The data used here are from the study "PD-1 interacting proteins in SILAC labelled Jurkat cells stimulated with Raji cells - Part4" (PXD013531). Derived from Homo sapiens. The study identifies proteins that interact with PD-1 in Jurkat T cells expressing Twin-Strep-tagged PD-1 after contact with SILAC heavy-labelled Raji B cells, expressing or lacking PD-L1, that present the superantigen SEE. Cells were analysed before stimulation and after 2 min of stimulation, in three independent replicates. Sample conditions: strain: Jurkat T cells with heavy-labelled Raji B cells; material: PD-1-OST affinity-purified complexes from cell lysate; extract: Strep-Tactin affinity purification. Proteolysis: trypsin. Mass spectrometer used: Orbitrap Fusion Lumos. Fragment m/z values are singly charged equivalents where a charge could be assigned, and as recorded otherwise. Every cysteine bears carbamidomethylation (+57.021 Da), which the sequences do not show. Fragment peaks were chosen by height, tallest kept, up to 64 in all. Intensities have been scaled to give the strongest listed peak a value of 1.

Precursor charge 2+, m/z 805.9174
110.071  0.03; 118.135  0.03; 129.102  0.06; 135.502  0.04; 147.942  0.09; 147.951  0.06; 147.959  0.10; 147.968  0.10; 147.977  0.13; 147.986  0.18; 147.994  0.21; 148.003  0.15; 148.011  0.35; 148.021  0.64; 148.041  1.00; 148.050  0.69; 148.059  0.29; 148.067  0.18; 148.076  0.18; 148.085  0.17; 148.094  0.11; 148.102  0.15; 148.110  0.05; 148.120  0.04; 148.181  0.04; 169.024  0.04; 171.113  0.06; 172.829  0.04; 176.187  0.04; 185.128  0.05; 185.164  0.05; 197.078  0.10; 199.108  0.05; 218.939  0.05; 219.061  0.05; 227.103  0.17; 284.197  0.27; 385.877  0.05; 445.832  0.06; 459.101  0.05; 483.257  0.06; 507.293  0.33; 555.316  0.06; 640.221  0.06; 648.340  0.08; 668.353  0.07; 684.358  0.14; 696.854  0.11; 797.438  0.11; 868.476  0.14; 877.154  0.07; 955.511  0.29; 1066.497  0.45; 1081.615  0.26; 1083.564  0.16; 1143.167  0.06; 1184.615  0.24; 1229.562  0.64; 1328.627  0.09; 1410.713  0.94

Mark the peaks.
y1 +R[Label:13C(6)15N(4)]	185.13
y4 +QEI	555.32
y5 +E	684.36
y6 +I	797.44
y7 +A	868.48
y8 +S	955.51
y9 +Q	1083.56
y10 +T	1184.62
y12 +PE	1410.71
y12-H2O++	696.85

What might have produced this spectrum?
LSPETQSAIEQEIR[Label:13C(6)15N(4)] (0.99)

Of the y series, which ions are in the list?
y1, y4, y5, y6, y7, y8, y9, y10 and y12.

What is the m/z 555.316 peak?
The m/z 555.316 peak is y4, meaning the last 4 residues (QEIR), charge 1+.

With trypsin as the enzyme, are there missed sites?
None were missed.

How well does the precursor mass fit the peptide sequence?
The error is +1.0 ppm relative to the theoretical m/z of 805.9166.